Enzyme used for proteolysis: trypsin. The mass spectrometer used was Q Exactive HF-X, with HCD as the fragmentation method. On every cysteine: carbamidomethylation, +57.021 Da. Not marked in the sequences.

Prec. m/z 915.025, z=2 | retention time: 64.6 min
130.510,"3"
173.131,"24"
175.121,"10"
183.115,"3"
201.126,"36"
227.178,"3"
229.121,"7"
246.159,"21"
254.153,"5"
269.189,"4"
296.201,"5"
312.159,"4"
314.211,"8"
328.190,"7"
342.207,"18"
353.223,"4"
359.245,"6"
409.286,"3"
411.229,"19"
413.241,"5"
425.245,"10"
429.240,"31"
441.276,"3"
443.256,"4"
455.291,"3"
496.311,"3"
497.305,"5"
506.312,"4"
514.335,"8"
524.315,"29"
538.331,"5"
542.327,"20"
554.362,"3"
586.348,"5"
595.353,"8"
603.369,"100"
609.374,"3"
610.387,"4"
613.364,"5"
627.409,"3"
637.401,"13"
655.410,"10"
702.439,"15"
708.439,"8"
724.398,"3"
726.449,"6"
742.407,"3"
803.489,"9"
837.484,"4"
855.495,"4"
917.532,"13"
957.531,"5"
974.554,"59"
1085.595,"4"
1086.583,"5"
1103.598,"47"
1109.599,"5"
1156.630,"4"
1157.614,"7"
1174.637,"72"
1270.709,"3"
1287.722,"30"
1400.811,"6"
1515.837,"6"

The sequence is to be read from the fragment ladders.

At charge 2+, a precursor m/z of 915.025 gives a neutral mass of 1828.035 Da.

y-ion series, C-terminus onward, starting at 19.018 (water plus a proton):
y1 175.121: +156.103 = R
y2 246.159: +71.038 = A
y3 359.245: +113.086 = L/I
y4 506.312: +147.067 = F
y5 603.369: +97.057 = P
y6 702.439: +99.070 = V
y7 803.489: +101.050 = T
y8 917.532: +114.043 = N
y9 974.554: +57.022 = G
y10 1103.598: +129.044 = E
y11 1174.637: +71.039 = A
y12 1287.722: +113.085 = L/I
y13 1400.811: +113.089 = L/I
y14 1515.837: +115.026 = D
From the last y ion up to MH+: 313.21 = a stretch that the mass alone does not identify

b series, read from the N-terminus, beginning at a proton (1.007):
b2 201.126: +200.119 = a mass that would fit L/I + S, or T + V
b3 314.211: +113.085 = L/I
b4 429.240: +115.029 = D
b5 542.327: +113.087 = L/I
b6 655.410: +113.083 = L/I
b7 726.449: +71.039 = A
b8 855.495: +129.046 = E

Reading, N- to C-terminus: <200.119>LDLLAEGNTVPFLAR (unresolved stretches are given as masses). L is written for L/I.

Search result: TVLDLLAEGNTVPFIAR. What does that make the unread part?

The gap of 200.119 is TV, calculated 200.116.
Peptide mass: 1828.009 Da (calculated).

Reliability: very high
Annotation: y5 (603.369) | y11 (1174.637) | y9 (974.554) | y10 (1103.598) | b2 (201.126) | b4 (429.240) | y12 (1287.722) | b5-18 (524.315) | a2 (173.131) | y2 (246.159) | b5 (542.327) | b4-18 (411.229) | LDL internal (342.207) | y6 (702.439) | b6-18 (637.401) | y8 (917.532) | y1 (175.121) | b6 (655.410) | y7 (803.489) | b7-18 (708.439) | b3 (314.211) | LD internal (229.121) | y11-17 (1157.614) | VLD internal (328.190) | y13 (1400.811) | b7 (726.449) | y3 (359.245) | y14 (1515.837) | y9-17 (957.531) | y5-17 (586.348) | b3-18 (296.201) | b11-18 (1109.599) | b8 (855.495) | y4 (506.312) | y11-18 (1156.630) | b8-18 (837.484) | y10-18 (1085.595) | VLDL internal (441.276) | LDLL internal (455.291) | b2-18 (183.115) | LL internal (227.178)